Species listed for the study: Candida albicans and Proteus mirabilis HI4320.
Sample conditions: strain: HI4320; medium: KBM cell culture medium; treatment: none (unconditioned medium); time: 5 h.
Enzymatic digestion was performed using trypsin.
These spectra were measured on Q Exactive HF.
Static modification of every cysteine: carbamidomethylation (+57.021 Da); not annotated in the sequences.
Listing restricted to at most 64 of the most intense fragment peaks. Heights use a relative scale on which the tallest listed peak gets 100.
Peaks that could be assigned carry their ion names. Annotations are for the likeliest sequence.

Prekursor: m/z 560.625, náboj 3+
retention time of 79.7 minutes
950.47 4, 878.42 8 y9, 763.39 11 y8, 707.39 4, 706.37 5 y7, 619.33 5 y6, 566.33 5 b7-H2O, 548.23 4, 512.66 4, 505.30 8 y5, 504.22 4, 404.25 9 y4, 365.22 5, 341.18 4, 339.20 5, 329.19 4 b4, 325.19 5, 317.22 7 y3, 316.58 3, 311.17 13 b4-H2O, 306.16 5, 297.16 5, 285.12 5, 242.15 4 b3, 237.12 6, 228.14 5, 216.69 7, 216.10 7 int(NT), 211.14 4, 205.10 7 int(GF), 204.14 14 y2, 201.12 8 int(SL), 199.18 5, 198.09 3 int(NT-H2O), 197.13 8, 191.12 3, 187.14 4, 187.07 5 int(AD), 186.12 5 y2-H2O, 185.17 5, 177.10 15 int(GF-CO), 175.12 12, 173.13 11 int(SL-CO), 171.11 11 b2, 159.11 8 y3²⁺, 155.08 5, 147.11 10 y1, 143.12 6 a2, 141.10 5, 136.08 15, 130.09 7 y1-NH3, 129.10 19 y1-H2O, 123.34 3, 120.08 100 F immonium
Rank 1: LGASVVGFADGSNTSLGK
Conf.: very high
PTMs: none | Molecular formula: C72H118N20O26 | Share of listed intensity explained: 69% | Organism: Proteus mirabilis | Precursor neutral mass: 1678.853 Da | Order not shown by the fragments: L1-G2, V5-A9